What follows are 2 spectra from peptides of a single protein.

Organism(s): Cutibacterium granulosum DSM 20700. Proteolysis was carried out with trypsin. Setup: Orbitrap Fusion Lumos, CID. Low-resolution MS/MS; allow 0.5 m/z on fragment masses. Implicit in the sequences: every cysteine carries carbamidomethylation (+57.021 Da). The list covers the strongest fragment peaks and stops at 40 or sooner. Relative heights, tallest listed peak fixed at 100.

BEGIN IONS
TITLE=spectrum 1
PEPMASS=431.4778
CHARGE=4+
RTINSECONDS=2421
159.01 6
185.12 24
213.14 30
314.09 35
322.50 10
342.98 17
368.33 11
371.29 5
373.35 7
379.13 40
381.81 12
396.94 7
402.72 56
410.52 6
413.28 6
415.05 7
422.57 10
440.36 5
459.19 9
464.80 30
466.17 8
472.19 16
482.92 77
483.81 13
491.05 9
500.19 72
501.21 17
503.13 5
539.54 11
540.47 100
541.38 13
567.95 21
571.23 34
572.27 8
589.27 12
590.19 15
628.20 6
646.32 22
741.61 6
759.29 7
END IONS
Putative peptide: EAMWAGITQIRPGHR
Estimated confidence: very high, 99%
Lower-ranked matches: none
Peak labels: imm. W at 159.01, y3^2+ at 185.12, b3-H2O at 314.09, y8^3+ at 322.50, y6^2+ at 368.33, b7-H2O^2+ at 371.29, y10^3+ at 379.13, y11^3+ at 402.72, y12^3+ at 464.80, y4 at 466.17, y8^2+ at 482.92, b4-H2O at 500.19, b4-H2O 13C at 501.21, y9^2+ at 539.54, y10^2+ at 567.95, b5-H2O at 571.23, b5-H2O 13C at 572.27, b5 at 589.27, b6-H2O at 628.20, b6 at 646.32, b7 at 759.29

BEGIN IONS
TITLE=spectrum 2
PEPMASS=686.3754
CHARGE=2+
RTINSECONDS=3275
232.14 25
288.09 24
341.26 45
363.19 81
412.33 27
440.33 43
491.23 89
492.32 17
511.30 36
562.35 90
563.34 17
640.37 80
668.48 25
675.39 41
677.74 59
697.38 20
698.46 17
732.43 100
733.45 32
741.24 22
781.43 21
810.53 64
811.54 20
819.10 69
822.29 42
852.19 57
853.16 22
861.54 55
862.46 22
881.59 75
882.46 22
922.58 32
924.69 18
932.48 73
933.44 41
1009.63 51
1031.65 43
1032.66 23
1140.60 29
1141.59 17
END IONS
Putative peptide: AGLVVAEGLAQMGR
Estimated confidence: very high, 99%
Lower-ranked matches: none
Peak labels: y2 at 232.14, b4 at 341.26, y3 at 363.19, a5 at 412.33, b5 at 440.33, y4 at 491.23, y4 13C at 492.32, b6 at 511.30, y5 at 562.35, y5 13C at 563.34, b7 at 640.37, y6 at 675.39, precursor-H2O^2+ at 677.74, b8 at 697.38, y7 at 732.43, y7 13C at 733.45, b9 at 810.53, b9 13C at 811.54, y8 at 861.54, y8 13C at 862.46, b10 at 881.59, b10 13C at 882.46, y9 at 932.48, y9 13C at 933.44, b11 at 1009.63, y10 at 1031.65, y10 13C at 1032.66, b12 at 1140.60, b12 13C at 1141.59

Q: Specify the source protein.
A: Methionine aminopeptidase (map, A0A9X5LUK6).

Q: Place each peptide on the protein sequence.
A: AGLVVAEGLAQMGR (21-34), EAMWAGITQIRPGHR (139-153).

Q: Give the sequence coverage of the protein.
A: The peptides include 29 of the 279 residues of the protein (10%).